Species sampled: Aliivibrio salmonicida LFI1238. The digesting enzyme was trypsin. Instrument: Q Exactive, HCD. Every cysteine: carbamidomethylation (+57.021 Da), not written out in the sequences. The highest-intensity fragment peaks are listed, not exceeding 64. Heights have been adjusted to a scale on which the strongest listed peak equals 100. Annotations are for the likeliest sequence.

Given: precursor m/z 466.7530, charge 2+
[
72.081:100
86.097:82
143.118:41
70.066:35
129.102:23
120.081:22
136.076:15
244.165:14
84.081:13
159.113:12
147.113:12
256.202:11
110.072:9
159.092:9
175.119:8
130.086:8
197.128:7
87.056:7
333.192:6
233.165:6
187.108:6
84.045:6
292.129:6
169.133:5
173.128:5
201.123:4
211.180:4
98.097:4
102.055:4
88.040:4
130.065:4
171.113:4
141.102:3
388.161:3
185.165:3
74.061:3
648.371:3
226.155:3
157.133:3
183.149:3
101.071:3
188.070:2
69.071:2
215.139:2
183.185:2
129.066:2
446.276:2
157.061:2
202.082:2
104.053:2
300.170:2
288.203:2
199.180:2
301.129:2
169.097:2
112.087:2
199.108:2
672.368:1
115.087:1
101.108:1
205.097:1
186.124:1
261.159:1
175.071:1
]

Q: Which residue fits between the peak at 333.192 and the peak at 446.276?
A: The spacing of 113.084 matches leucine or isoleucine (L/I), whose residue mass is 113.084.

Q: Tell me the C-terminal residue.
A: K, that is, lysine.

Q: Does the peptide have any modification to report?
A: No, none.

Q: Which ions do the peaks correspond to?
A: 72.08 is immonium V, 84.08 is immonium K-NH3, 86.10 is immonium L/I, 87.06 is immonium N, 101.11 is immonium K, 129.10 is y_1-H2O+, 130.09 is y_1-NH3+, 147.11 is y_1+, 159.09 is immonium W, 159.11 is a_2+, 169.10 is b_2-H2O+, 187.11 is b_2+, 202.08 is int. SN, 300.17 is int. WL, 301.13 is int. NW, 333.19 is y_2+, 388.16 is int. SNW, 446.28 is y_3+

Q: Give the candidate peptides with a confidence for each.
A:
1) VSNWLWK (confidence 95%)